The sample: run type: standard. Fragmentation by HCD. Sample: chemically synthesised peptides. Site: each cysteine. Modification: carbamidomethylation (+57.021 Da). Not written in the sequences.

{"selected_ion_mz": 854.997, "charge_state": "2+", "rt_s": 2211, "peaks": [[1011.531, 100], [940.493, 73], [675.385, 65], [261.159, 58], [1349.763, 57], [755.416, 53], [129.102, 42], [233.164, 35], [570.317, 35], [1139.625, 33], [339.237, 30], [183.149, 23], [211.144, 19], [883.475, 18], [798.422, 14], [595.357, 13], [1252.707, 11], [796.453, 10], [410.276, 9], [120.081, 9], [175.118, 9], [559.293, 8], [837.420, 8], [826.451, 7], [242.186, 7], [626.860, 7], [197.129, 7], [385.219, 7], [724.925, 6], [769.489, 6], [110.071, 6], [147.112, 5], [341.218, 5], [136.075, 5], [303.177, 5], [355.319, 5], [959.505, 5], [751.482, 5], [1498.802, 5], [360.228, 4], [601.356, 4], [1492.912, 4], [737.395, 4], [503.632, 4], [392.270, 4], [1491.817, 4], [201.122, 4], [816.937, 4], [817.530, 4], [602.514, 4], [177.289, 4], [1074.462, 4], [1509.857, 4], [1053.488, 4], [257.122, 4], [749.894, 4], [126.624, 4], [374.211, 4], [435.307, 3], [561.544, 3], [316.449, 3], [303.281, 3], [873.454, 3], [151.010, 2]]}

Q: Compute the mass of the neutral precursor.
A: Neutral mass = 2 × (m/z − 1.00728) = 1707.979 Da.

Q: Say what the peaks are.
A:
175.118: y1
303.177: y3
374.211: y4
559.293: y7
755.416: y9
826.451: y10
883.475: y11
940.493: y12
1011.531: y13
1139.625: y14
570.317: y14 2+
1252.707: y15
626.860: y15 2+
1349.763: y16
675.385: y16 2+
724.925: y17 2+
261.159: b2
360.228: b3
769.489: b7
751.482: b7-H2O
595.357: b13-H2O 2+
233.164: a2
183.149: int. PL-CO
197.129: int. VP
211.144: int. PL
242.186: int. LK
257.122: int. AGGA
339.237: int. PLK
410.276: int. PLKA
120.081: imm F

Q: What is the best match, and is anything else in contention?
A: LFVPLKAGGAPVGGAAGAR
Confidence: high

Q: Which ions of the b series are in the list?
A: b2, b3 and b7.

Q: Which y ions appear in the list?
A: y1, y3, y4, y7, y9, y10, y11, y12, y13, y14, y15, y16 and y17.

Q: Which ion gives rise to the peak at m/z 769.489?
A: Peak at m/z 769.489, assigned b7: the first 7 residues (LFVPLKA), charge 1+.